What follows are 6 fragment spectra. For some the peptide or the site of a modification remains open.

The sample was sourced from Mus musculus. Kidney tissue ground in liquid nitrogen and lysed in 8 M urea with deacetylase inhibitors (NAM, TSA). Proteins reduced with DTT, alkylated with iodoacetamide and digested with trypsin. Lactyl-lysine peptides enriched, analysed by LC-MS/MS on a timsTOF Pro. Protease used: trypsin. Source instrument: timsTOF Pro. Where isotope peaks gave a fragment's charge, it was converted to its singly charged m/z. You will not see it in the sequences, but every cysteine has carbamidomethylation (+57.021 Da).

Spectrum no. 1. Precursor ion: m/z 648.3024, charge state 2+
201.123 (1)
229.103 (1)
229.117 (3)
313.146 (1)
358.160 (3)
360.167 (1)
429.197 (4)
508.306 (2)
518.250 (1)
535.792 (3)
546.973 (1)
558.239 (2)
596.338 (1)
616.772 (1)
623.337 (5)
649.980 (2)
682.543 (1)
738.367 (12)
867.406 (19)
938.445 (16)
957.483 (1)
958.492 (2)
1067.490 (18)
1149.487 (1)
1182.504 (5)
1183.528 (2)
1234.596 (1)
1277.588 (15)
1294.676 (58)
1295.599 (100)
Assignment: LDEAEDDFK(+86.04)K (fairly high)
Monoisotopic mass: 1294.5929 Da
Error: -2.0 ppm
Intensity explained: 67%
Measured neutral mass: 1294.590 Da
Labelled peaks:
- a2, 201.123
- b2, 229.117
- b3, 358.160
- b4, 429.197
- y3, 508.306
- b5, 558.239
- y4, 623.337
- y5, 738.367
- y6, 867.406
- y7, 938.445
- y8, 1067.490
- b9, 1149.487
- y9, 1182.504
- prec, 1295.599

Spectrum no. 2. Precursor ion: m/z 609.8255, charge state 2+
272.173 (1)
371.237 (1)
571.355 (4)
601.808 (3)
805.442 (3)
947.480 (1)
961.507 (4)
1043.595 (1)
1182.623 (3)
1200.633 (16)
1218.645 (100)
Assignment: EKDQFK(+72.02)VPR (low)
Measured neutral mass: 1217.636 Da
Labelled peaks:
- y2, 272.173
- y3, 371.237
- y4, 571.355
- b7, 947.480
- y7, 961.507
- prec, 1218.645

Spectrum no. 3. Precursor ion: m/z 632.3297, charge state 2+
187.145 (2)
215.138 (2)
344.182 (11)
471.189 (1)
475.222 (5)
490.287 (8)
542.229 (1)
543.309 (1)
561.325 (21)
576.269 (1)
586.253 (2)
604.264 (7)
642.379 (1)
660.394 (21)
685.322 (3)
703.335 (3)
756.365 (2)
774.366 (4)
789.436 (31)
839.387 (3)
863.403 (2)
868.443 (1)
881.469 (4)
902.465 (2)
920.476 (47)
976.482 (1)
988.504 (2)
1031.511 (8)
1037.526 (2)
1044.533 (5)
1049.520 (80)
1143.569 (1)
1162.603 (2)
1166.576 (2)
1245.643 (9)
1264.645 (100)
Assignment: TLEMEVAK(+86.04)EK (fairly high)
Monoisotopic mass: 1262.6428 Da
Error: +1.6 ppm
Intensity explained: 67%
Measured neutral mass: 1262.645 Da
Labelled peaks:
- a2, 187.145
- b2, 215.138
- b3, 344.182
- b4, 475.222
- y3, 490.287
- y4-H2O, 543.309
- y4, 561.325
- a5, 576.269
- b5-H2O, 586.253
- b5, 604.264
- y5-H2O, 642.379
- y5, 660.394
- b6-H2O, 685.322
- b6, 703.335
- b7-H2O, 756.365
- b7, 774.366
- y6, 789.436
- y7-H2O, 902.465
- y7, 920.476
- b8, 988.504
- y8-H2O, 1031.511
- y8, 1049.520
- y9, 1162.603

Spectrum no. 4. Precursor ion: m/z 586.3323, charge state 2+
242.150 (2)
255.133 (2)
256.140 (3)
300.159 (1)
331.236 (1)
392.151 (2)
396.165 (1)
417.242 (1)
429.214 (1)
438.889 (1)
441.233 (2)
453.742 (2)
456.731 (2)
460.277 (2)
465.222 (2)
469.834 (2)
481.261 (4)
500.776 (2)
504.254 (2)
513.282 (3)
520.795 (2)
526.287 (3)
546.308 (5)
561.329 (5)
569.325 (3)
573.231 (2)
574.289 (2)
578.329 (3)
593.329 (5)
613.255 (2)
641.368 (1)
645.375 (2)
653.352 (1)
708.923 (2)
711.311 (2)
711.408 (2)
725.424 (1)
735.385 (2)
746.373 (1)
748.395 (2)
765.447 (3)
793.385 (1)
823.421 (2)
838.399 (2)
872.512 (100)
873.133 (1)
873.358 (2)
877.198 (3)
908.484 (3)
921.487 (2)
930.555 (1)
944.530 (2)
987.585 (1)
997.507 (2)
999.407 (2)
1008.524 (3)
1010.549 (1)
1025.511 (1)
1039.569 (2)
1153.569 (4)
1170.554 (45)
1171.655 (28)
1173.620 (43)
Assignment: EGIPK(+86.04)TEAIK (fairly high)
Monoisotopic mass: 1170.6496 Da
Error: +0.4 ppm
Intensity explained: 45%
Measured neutral mass: 1170.650 Da
Labelled peaks:
- b3, 300.159
- y3, 331.236
- b8++, 456.731
- y4, 460.277
- b9++, 513.282
- y5, 561.329
- b5-H2O, 593.329
- b7-H2O, 823.421
- y7, 872.512
- b9-NH3, 1008.524
- prec, 1171.655

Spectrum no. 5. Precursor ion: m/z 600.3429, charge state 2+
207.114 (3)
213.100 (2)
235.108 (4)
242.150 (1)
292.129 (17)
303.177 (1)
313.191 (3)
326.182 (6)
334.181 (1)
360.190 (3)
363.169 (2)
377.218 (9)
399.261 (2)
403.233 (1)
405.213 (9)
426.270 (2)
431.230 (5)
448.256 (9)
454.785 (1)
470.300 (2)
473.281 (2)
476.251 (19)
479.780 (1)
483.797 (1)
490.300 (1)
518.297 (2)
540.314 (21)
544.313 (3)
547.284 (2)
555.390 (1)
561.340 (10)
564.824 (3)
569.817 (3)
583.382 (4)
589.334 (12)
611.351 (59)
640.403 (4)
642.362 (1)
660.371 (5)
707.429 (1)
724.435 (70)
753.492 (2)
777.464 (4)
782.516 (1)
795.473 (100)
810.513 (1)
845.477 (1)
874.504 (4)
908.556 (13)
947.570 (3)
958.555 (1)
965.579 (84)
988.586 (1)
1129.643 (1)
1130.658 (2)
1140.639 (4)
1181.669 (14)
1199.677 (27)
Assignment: AYGLALAK(+86.04)LGH (fairly high)
Monoisotopic mass: 1198.6710 Da
Error: +0.2 ppm
Intensity explained: 86%
Measured neutral mass: 1198.671 Da
Labelled peaks:
- a2, 207.114
- y2, 213.100
- b2, 235.108
- GLA internal, 242.150
- b3, 292.129
- y3, 326.182
- a4, 377.218
- LAK(+86.04) internal, 399.261
- b4, 405.213
- a5, 448.256
- y8++, 454.785
- ALAK(+86.04) internal, 470.300
- b5, 476.251
- y4, 540.314
- a6, 561.340
- y10++, 564.824
- b6, 589.334
- y5, 611.351
- b7-H2O, 642.362
- b7, 660.371
- y6, 724.435
- y7, 795.473
- b8, 874.504
- y8, 908.556
- y9, 965.579
- prec, 1199.677

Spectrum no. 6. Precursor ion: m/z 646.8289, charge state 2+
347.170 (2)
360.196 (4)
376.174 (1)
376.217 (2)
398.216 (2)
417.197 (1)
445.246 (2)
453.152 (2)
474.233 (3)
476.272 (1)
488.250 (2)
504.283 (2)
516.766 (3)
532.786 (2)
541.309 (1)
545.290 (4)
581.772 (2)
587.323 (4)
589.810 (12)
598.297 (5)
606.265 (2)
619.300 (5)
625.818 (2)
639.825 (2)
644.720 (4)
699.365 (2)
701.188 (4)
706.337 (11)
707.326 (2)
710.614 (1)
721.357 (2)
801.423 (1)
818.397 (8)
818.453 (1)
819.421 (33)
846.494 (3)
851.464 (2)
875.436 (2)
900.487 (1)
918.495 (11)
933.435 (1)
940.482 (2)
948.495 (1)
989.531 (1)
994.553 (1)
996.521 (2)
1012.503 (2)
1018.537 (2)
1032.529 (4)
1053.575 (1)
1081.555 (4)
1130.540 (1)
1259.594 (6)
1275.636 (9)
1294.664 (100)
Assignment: NPYVLSDK(+86.04)DR (fairly high)
Monoisotopic mass: 1291.6408 Da
Error: +1.9 ppm
Intensity explained: 31%
Measured neutral mass: 1291.643 Da
Labelled peaks:
- a3, 347.170
- SDK(+86.04) internal, 417.197
- b4, 474.233
- y3, 504.283
- b5, 587.323
- y9++, 589.810
- y4, 619.300
- y5, 706.337
- y6-H2O, 801.423
- y6, 819.421
- y7-H2O, 900.487
- y7, 918.495
- y8, 1081.555